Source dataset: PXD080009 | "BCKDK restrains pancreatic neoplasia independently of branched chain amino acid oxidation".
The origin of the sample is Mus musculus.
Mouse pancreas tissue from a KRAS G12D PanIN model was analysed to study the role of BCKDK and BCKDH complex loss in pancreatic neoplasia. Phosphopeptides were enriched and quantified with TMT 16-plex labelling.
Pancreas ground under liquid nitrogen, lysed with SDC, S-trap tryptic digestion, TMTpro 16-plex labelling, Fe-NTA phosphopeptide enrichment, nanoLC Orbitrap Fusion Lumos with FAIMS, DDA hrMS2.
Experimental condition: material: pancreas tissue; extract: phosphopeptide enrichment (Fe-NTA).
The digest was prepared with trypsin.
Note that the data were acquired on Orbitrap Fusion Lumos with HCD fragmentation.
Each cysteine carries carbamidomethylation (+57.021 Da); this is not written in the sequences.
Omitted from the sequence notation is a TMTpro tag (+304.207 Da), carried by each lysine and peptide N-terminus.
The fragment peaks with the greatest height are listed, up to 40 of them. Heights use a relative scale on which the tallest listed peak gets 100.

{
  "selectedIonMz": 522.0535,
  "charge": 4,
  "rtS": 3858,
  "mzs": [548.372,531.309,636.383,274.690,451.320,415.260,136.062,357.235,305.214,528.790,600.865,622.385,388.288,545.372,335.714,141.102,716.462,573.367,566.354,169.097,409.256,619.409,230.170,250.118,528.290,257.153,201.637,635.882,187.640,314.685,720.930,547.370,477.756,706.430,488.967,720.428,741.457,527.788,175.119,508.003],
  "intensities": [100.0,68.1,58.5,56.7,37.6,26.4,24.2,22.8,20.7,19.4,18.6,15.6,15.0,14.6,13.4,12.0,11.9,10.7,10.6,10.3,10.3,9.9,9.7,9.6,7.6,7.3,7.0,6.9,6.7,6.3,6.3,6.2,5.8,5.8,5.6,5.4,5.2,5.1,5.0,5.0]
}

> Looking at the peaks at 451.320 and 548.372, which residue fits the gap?
Taking the difference yields 97.052, in agreement with proline (P), residue mass 97.053.

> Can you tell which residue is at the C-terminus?
K = lysine.

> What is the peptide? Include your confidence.
PEPAKS[Phospho]APAPK
Confidence: firm

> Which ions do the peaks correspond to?
- 141.102: int(PA-CO)
- 169.097: int(PA)
- 274.690: y2²⁺
- 305.214: tag ion
- 451.320: y1
- 477.756: y6²⁺
- 531.309: b2
- 548.372: y2
- 566.354: b5²⁺
- 600.865: b6-H3PO4²⁺
- 619.409: y3
- 636.383: b7-H3PO4²⁺
- 716.462: y4
- 720.428: b9-H3PO4²⁺
- 720.930: b9-H3PO4²⁺ 13C

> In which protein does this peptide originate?
Histone H2B type 1-C/E/G (H2bc4, Q6ZWY9), residues 2 to 12; it is shared, with other genes numbering 5.